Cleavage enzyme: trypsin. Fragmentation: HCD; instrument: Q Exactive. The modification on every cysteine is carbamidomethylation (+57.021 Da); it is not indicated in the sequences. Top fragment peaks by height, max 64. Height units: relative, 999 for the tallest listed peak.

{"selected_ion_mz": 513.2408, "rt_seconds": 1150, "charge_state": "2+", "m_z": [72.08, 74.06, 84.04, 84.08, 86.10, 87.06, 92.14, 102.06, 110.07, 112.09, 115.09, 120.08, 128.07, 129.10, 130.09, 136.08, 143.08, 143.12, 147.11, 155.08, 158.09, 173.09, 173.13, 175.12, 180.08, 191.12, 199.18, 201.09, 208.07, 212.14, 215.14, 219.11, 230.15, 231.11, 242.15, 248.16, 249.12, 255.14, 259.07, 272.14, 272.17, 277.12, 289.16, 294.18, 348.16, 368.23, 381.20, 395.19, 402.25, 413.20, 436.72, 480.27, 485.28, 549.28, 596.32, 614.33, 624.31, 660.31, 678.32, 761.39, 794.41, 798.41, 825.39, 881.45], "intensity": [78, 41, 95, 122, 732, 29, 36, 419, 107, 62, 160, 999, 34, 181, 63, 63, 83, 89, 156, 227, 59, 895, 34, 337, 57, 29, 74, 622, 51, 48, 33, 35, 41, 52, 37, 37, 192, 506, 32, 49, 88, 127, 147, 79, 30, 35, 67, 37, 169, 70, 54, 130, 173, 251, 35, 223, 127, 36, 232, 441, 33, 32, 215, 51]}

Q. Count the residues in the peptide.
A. A total of 8 residues.

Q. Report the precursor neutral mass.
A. From (m/z − 1.00728) × 2 we get 1024.467 Da.

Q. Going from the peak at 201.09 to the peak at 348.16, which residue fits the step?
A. A difference of 147.07 is observed; it matches phenylalanine (F), residue mass 147.07.

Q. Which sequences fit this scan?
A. AEFEM[+15.9949]LNR 99%

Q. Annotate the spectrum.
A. 175.12: y(1) | 289.16: y(2) | 402.25: y(3) | 549.28: y(4) | 678.32: y(5) | 825.39: y(6) | 413.20: y(6) 2+ | 201.09: b(2) | 348.16: b(3) | 158.09: y(1)-NH3 | 272.14: y(2)-NH3 | 485.28: y(4)-CH4SO | 614.33: y(5)-CH4SO | 660.31: y(5)-H2O | 761.39: y(6)-CH4SO | 381.20: y(6)-CH4SO 2+ | 173.09: a(2) | 249.12: int EF-CO | 277.12: int EF | 84.04: E-H2O immonium | 86.10: L/I immonium | 87.06: N immonium | 102.06: E immonium | 112.09: R-NH3 immonium | 120.08: F immonium

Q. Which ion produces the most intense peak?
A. The signal at m/z 120.08 is annotated F immonium: the immonium ion of phenylalanine.